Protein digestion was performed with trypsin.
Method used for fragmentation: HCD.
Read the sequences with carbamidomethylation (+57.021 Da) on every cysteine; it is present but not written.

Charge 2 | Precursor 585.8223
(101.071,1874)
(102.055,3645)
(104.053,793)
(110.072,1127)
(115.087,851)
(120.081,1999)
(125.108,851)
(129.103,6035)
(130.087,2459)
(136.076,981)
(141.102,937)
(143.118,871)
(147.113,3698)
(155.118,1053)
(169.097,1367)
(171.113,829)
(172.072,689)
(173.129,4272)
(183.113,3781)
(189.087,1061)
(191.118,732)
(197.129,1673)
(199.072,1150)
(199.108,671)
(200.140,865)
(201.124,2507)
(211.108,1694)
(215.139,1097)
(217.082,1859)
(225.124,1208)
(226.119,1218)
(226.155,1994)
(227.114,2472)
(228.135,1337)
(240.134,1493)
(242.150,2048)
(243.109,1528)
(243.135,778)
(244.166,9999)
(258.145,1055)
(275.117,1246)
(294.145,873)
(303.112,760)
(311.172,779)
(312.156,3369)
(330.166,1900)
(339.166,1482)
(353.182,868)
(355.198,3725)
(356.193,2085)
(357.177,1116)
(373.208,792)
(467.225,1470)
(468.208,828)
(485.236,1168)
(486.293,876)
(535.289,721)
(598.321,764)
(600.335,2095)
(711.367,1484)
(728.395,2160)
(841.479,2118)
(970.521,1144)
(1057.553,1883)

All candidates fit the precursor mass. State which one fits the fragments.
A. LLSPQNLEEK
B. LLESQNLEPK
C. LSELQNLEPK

The answer is C.

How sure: 99%
Labelled peaks:
* 101.071 = Q immonium
* 102.055 = E immonium
* 129.103 = y1-H2O
* 130.087 = y1-NH3
* 147.113 = y1
* 173.129 = a2
* 183.113 = b2-H2O
* 189.087 = int. SE-CO
* 199.072 = int. SE-H2O
* 200.140 = int. NL-CO
* 201.124 = b2
* 215.139 = int. EL-CO
* 217.082 = int. SE
* 225.124 = int. EL-H2O
* 226.155 = y2-H2O
* 228.135 = int. NL
* 242.150 = int. LQ
* 243.109 = int. QN
* 243.135 = int. EL
* 244.166 = y2
* 312.156 = b3-H2O
* 330.166 = b3
* 339.166 = int. NLE-H2O
* 355.198 = y3-H2O
* 356.193 = int. LQN
* 357.177 = int. NLE
* 373.208 = y3
* 485.236 = int. ELQN
* 486.293 = y4
* 600.335 = y5
* 711.367 = y6-NH3
* 728.395 = y6
* 841.479 = y7
* 970.521 = y8
* 1057.553 = y9